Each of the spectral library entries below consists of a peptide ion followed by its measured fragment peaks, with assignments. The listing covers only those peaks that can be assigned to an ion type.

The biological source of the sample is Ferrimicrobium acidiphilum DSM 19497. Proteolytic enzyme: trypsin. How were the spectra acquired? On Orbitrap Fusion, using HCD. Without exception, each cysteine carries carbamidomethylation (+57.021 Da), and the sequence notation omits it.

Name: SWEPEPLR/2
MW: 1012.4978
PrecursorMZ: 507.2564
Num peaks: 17
102.055 3 Imm-E
159.092 2 Imm-W
175.119 3 y1+
209.092 1 internal EP-H2O
227.102 1 internal EP
246.124 33 a2+
274.119 46 b2+
306.179 7 y5++
316.130 2 internal WE
385.256 14 y3+
403.163 8 b3+
455.224 3 y7-NH3++
496.287 1 y4-H2O+
514.299 2 y4+
611.352 100 y5+
722.383 6 y6-H2O+
740.394 41 y6+
P(correct): 99%